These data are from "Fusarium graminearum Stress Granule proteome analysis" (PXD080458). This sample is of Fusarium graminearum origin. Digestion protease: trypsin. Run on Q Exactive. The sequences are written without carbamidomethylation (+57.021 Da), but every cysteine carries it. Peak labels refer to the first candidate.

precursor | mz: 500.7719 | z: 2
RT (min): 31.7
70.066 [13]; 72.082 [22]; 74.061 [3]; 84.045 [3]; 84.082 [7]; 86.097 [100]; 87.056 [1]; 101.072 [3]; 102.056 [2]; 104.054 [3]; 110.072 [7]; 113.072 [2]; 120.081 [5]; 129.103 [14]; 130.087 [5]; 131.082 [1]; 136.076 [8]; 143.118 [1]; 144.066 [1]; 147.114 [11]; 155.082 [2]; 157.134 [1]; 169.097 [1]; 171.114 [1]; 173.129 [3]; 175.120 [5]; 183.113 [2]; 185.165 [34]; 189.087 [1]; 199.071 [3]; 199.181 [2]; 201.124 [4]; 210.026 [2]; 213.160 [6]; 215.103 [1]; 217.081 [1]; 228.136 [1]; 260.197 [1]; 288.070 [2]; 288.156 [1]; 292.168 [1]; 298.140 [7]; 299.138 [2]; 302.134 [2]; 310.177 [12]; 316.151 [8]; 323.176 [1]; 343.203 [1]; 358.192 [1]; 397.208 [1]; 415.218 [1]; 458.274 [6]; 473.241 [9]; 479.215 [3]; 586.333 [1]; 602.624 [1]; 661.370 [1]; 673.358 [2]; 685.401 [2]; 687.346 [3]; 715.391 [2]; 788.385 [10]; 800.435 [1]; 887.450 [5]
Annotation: y1+ +K 147.114; y2+ +Y 310.177; y3+ +Y 473.241; y5+ +SI 673.358; y6+ +D 788.385; y7+ +V 887.450; b2+ +IV 213.160; b4+ +DS 415.218; y1-H2O+ 129.103; y1-NH3+ 130.087; y2-H2O+ 292.168; b4-H2O+ 397.208; a2+ 185.165; internal-SI-CO 173.129; internal-SI-H2O 183.113; internal-SI 201.124; internal-VD 215.103; internal-DSI-H2O 298.140; internal-VDS 302.134; internal-DSI 316.151; internal-DSIY 479.215; immonium V 72.082; immonium K-NH3 84.082; immonium L/I 86.097; immonium Y 136.076
Peptide call: IVDSIYYK
Assignment confidence: near certain, 99%
Modified residues: none
Elemental formula: C48H73N9O14
Precursor error: +1.5 ppm
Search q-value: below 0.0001
Protein: Pre-mRNA-splicing factor 38 (FUG_LOCUS72990, A0A2H3GBK4)
Protein positions: 44-51
Neutral mass: 999.529 Da
Order not shown by the fragments: none